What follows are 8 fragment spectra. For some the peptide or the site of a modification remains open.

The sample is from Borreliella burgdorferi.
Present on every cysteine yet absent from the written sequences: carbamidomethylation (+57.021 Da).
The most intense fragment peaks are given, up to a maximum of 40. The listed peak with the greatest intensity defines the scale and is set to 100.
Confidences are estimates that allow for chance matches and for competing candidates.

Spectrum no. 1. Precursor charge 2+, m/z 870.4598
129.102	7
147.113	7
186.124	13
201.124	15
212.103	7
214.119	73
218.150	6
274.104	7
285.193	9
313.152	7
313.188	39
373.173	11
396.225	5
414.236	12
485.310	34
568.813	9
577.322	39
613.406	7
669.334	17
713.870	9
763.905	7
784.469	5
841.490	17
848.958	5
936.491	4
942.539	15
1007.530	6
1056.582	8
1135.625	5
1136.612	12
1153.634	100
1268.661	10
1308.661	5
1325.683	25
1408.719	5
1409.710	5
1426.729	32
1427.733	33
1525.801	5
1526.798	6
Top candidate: [Acetyl]-GIVTGDPNTGGNKPGLAK picked at isotope +2 [almost certain]
Calculated monoisotopic mass: 1736.9057 Da; Backbone bonds with an ion: 13 of 17
Fragment assignments: 129.102 = y1-H2O, 147.113 = y1, 201.124 = y2-NH3, 212.103 = int. PN, 218.150 = y2, 274.104 = int. TGD, 313.152 = int. PNT, 373.173 = int. VTGD, 485.310 = y5, 568.813 = y12-NH3 2+, 577.322 = y12 2+, 613.406 = y6, 713.870 = y15 2+, 784.469 = y8, 841.490 = y9, 942.539 = y10, 1056.582 = y11, 1135.625 = y12-H2O, 1136.612 = y12-NH3, 1153.634 = y12, 1268.661 = y13, 1308.661 = y14-NH3, 1325.683 = y14, 1408.719 = y15-H2O, 1409.710 = y15-NH3, 1426.729 = y15, 1427.733 = y15 isotope, 1525.801 = y16, 1526.798 = y16 isotope

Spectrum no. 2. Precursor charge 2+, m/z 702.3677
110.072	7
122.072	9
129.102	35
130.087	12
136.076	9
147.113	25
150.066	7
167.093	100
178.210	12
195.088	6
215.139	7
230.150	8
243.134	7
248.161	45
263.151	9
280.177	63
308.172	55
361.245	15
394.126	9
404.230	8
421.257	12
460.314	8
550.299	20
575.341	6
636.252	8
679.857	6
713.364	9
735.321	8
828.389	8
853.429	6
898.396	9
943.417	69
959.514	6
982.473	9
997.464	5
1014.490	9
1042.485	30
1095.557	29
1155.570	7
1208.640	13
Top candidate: [Acetyl]-KHIEDSGSFLTK [highly likely]
Calculated monoisotopic mass: 1402.7092 Da; Backbone bonds with an ion: 6 of 11
Fragment assignments: 110.072 = H immonium, 129.102 = y1-H2O, 130.087 = y1-NH3, 147.113 = y1, 230.150 = y2-H2O, 248.161 = y2, 280.177 = a2, 308.172 = b2, 361.245 = y3, 404.230 = b3-NH3, 421.257 = b3, 550.299 = b4

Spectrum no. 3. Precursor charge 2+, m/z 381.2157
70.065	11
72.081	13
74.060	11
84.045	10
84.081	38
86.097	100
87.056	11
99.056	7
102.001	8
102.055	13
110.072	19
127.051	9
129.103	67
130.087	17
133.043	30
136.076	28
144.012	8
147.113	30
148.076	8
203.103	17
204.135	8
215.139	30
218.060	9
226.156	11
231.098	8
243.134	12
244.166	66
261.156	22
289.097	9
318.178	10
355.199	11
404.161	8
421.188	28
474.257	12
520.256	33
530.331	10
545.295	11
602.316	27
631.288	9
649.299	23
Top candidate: unassigned

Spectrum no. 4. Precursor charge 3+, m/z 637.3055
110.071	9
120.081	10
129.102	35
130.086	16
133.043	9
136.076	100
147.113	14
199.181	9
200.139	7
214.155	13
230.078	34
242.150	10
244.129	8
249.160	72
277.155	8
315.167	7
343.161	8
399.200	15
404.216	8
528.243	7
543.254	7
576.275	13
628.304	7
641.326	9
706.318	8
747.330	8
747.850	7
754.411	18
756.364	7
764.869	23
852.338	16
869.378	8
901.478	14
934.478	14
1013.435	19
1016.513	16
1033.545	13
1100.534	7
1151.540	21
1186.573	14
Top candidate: no peptide assigned

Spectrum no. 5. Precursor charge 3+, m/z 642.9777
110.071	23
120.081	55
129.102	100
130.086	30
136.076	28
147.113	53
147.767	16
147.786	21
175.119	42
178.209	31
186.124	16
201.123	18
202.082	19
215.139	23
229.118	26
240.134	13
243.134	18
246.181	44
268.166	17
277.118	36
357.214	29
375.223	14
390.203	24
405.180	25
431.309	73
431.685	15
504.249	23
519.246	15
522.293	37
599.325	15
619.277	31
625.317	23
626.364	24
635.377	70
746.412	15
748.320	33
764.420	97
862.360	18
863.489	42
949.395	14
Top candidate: M[Oxidation]KEVDENSNVELFEVK picked at isotope +1 [almost certain]
Calculated monoisotopic mass: 1924.9088 Da; Backbone bonds with an ion: 13 of 15
Fragment assignments: 120.081 = F immonium, 129.102 = y1-H2O, 130.086 = y1-NH3, 147.113 = y1, 201.123 = int. EV-CO, 202.082 = int. NS, 215.139 = int. EL-CO, 229.118 = int. EV, 243.134 = int. EL, 246.181 = y2, 277.118 = int. FE, 357.214 = y3-H2O, 375.223 = y3, 390.203 = int. ELF, 405.180 = b3, 431.685 = b7 2+, 504.249 = b4, 519.246 = int. ELFE, 522.293 = y4, 619.277 = b5, 635.377 = y5, 746.412 = y6-H2O, 748.320 = b6, 764.420 = y6, 862.360 = b7, 863.489 = y7, 949.395 = b8

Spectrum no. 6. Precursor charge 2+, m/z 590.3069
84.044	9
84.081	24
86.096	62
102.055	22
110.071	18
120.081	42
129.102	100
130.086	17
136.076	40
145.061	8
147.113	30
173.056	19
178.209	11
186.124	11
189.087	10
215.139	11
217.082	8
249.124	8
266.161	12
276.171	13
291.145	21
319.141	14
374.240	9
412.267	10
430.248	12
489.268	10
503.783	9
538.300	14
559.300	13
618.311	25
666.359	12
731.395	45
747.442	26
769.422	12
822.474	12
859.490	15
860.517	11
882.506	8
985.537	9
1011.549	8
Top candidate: [Acetyl]-EFKIEDNLK picked at isotope +2 [highly likely]
Calculated monoisotopic mass: 1176.6027 Da; Backbone bonds with an ion: 7 of 8
Fragment assignments: 84.044 = E-H2O immonium, 84.081 = K-NH3 immonium, 86.096 = L/I immonium, 102.055 = E immonium, 120.081 = F immonium, 129.102 = y1-H2O, 130.086 = y1-NH3, 147.113 = y1, 276.171 = int. FK, 374.240 = y3, 430.248 = y7 2+, 489.268 = y4, 503.783 = y8 2+, 618.311 = y5, 731.395 = y6, 859.490 = y7

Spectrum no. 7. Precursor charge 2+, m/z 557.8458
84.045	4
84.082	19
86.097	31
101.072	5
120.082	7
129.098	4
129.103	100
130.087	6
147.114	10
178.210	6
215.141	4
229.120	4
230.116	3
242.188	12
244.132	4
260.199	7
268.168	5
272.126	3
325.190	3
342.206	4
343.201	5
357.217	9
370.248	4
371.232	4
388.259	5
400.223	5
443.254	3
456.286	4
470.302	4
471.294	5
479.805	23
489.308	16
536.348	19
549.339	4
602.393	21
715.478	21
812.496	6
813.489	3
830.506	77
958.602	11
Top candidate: [Acetyl]-LKDILTQLK picked at isotope +1 [highly likely]
Calculated monoisotopic mass: 1112.6805 Da; Backbone bonds with an ion: 8 of 8
Fragment assignments: 84.045 = Q-NH3 immonium, 84.082 = K-NH3 immonium, 86.097 = L/I immonium, 101.072 = Q immonium, 129.103 = y1-H2O, 130.087 = y1-NH3, 147.114 = y1, 215.141 = int. LT, 229.120 = int. DI, 230.116 = int. TQ, 242.188 = y2-H2O, 244.132 = int. KD, 260.199 = y2, 325.190 = int. LTQ-H2O, 342.206 = int. DIL, 343.201 = int. LTQ, 357.217 = int. KDI, 370.248 = y3-H2O, 371.232 = a3, 388.259 = y3, 443.254 = int. DILT, 456.286 = int. ILTQ, 470.302 = int. KDIL, 471.294 = y4-H2O, 479.805 = y8 2+, 489.308 = y4, 602.393 = y5, 715.478 = y6, 812.496 = y7-H2O, 813.489 = y7-H2O isotope, 830.506 = y7, 958.602 = y8

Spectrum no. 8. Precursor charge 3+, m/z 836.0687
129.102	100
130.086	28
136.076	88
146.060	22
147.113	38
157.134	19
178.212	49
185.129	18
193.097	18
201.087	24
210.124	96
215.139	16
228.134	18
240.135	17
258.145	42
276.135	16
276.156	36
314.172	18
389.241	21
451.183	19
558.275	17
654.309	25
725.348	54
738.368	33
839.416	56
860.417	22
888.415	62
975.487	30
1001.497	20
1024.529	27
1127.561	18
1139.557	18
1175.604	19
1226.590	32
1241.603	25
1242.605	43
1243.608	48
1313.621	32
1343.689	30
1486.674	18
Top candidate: unidentified